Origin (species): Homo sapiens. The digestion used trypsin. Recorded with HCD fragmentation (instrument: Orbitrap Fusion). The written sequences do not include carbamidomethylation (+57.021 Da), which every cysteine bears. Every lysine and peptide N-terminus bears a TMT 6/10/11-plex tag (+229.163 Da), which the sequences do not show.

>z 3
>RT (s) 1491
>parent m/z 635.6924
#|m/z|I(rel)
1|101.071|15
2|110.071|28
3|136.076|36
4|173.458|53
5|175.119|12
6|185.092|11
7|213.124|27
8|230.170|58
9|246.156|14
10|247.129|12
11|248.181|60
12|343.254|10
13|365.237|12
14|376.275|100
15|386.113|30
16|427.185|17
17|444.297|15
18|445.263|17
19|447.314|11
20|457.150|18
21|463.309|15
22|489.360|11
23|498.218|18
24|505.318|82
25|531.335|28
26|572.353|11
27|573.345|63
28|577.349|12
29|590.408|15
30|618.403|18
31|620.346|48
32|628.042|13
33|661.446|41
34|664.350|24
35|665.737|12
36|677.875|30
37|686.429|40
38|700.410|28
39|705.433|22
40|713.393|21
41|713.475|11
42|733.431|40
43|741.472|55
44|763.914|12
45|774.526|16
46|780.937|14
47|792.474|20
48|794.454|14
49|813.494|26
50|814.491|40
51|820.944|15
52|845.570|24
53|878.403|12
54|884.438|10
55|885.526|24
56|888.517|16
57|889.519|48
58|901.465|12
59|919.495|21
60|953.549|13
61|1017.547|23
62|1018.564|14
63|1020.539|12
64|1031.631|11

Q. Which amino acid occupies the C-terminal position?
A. K, that is, lysine.

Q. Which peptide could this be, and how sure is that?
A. TIEIQATN[+0.9840]ALDEK
Estimated confidence: 95%

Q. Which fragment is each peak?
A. 376.275 -> y(1), 505.318 -> y(2), 573.345 -> b(3), 230.170 -> tag ion, 620.346 -> y(3), 686.429 -> b(4), 733.431 -> y(4), 814.491 -> b(5), 885.526 -> b(6), 919.495 -> y(6), 444.297 -> b(2), 101.071 -> Q immonium, 1020.539 -> y(7)

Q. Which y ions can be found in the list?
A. y1, y2, y3, y4, y6 and y7.

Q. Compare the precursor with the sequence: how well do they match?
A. Taking 635.6909 as the calculated m/z, the error equals +2.4 ppm.

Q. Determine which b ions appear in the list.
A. b2, b3, b4, b5 and b6.